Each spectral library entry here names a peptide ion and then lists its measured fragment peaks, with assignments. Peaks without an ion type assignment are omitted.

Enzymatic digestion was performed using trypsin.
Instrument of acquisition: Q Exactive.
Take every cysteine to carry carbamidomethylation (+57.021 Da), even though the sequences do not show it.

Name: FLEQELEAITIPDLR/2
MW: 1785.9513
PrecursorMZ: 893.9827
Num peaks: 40
120.081 284 imm(F)
158.092 22 y1-NH3
175.119 152 y1
183.149 24 internal IP-CO
197.128 25 internal IT-H2O
201.087 20 internal EA
211.144 22 internal IP
213.087 45 internal PD
215.139 42 internal IT
230.113 21 internal EQ-CO
233.165 300 a2
240.098 173 internal EQ-H2O
243.133 104 internal LE
258.108 140 internal EQ
261.160 182 b2
271.176 40 y2-NH3
288.203 999 y2
314.171 37 internal LEA
326.171 55 internal IPD
353.182 21 internal LEQ-H2O
369.140 96 internal EQE-H2O
371.192 81 internal LEQ
372.187 31 b3-H2O
387.151 45 internal EQE
390.202 83 b3
500.286 283 y4
518.263 27 b4
613.370 70 y5
647.304 33 b5
714.414 215 y6
827.498 150 y7
898.535 240 y8
1009.565 30 y9-H2O
1027.577 221 y9
1140.662 179 y10
1251.692 22 y11-H2O
1269.705 97 y11
1380.737 22 y12-NH3
1397.762 38 y12
1526.802 37 y13
Confidence: 0.99